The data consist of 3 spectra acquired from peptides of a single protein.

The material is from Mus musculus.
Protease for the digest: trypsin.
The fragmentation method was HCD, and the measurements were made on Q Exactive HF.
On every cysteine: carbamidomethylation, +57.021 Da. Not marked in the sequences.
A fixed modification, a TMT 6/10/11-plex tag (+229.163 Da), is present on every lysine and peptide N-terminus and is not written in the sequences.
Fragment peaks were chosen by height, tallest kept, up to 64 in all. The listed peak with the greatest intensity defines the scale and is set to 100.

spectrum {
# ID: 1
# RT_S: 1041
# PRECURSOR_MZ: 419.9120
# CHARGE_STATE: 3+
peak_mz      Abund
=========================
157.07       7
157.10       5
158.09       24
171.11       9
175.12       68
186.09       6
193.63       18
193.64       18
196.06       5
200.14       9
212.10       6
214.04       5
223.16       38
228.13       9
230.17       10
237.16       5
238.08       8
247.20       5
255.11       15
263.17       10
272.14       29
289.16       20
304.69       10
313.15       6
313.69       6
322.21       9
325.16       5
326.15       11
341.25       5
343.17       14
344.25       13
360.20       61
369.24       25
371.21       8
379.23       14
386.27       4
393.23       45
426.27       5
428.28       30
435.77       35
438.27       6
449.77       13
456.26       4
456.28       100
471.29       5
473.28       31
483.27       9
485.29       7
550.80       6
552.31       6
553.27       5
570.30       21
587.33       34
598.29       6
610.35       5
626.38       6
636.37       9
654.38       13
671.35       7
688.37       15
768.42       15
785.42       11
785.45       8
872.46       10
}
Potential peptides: {"RSPTNLANR": 0.99}
Peak assignments:
158.09 → y1-17
175.12 → y1
186.09 → internal-AN
193.64 → b1^2+
200.14 → internal-NL-28
228.13 → internal-NL
230.17 → cleaved tag
237.16 → b2^2+
272.14 → y2-17
289.16 → y2
313.15 → internal-PTN
343.17 → y3-17
360.20 → y3
386.27 → b1
393.23 → b5^2+
449.77 → b6^2+
456.26 → y4-17
456.28 → b2-17
473.28 → y4
485.29 → b7^2+
570.30 → y5-17
587.33 → y5
654.38 → b4-17
671.35 → y6-17
688.37 → y6
768.42 → b5-17
785.42 → y7
785.45 → b5
872.46 → y8

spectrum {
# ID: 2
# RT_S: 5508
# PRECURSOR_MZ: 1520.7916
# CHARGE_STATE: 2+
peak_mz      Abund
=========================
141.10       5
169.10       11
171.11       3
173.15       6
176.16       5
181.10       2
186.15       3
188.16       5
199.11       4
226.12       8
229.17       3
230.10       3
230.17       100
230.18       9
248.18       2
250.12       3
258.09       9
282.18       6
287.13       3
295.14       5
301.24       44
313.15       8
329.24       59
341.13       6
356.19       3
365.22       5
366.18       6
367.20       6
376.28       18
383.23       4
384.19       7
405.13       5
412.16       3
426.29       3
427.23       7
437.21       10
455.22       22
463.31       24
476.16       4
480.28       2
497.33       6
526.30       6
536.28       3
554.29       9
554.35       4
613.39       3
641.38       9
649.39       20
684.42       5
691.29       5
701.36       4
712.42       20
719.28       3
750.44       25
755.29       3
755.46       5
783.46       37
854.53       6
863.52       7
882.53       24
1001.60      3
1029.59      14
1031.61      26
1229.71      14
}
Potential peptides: {"VPAGSAAVFPCM(ox)ASGYPTPAITWSK": 0.99}
Peak assignments:
141.10 → internal-PA-28
169.10 → internal-PA
171.11 → internal-AV
181.10 → internal-PT-18
199.11 → internal-PT
226.12 → internal-PAG
230.10 → internal-PC-28
230.17 → cleaved tag
258.09 → internal-PC
282.18 → internal-PAI
287.13 → internal-AGSA
301.24 → a1
313.15 → internal-PAGS
329.24 → b1
367.20 → internal-PTPA
376.28 → y1
383.23 → internal-TPAI
384.19 → internal-PAGSA
405.13 → internal-PCM(ox)
426.29 → b2
455.22 → internal-PAGSAA
463.31 → y2
476.16 → internal-PCM(ox)A
480.28 → internal-PTPAI
497.33 → b3
554.35 → b4
613.39 → a5
641.38 → b5
649.39 → y3
684.42 → a6
712.42 → b6
750.44 → y4
755.46 → a7
783.46 → b7
854.53 → a8
863.52 → y5
882.53 → b8
1001.60 → a9
1029.59 → b9
1031.61 → y7
1229.71 → y9

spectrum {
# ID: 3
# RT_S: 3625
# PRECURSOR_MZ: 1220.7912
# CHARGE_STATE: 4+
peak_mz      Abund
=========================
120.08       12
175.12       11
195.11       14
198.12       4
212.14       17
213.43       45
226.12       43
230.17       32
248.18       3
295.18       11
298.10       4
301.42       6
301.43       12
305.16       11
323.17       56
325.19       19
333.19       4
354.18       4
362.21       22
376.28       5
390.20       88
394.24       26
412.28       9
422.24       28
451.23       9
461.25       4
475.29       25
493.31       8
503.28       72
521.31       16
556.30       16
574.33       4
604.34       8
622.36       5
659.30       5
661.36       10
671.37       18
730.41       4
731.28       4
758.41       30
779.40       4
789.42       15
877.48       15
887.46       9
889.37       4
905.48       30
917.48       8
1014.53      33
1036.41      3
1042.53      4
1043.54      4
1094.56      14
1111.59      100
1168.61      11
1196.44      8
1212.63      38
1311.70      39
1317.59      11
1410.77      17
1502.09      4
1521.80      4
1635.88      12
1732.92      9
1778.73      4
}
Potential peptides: {"CIPASFHCDEESDCPDRSDEFGCM(ox)PPQVVTPPQQSIQASR": 0.99}
Peak assignments:
120.08 → imm(F)
175.12 → y1
195.11 → internal-PP
198.12 → internal-PQ-28
226.12 → internal-PQ
230.17 → cleaved tag
298.10 → internal-HC
323.17 → internal-PPQ
325.19 → internal-PQV
333.19 → y3
354.18 → internal-PQQ
362.21 → a1
390.20 → b1
422.24 → internal-PPQV
451.23 → internal-PPQQ
461.25 → y4
475.29 → a2
503.28 → b2
521.31 → internal-PPQVV
556.30 → y10^2+
574.33 → y5
622.36 → internal-PPQVVT
659.30 → b9^2+
661.36 → y6
671.37 → b4
730.41 → a5
758.41 → b5
789.42 → y7
877.48 → a6
887.46 → b6-18
889.37 → b13^2+
905.48 → b6
917.48 → y8
1014.53 → y9
1042.53 → b7
1043.54 → b7 iso1
1094.56 → y10-17
1111.59 → y10
1212.63 → y11
1311.70 → y12
1317.59 → b9
1410.77 → y13
1521.80 → y14-17
1635.88 → y15
1732.92 → y16

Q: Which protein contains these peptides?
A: Basement membrane-specific heparan sulfate proteoglycan core protein (Hspg2, Q05793).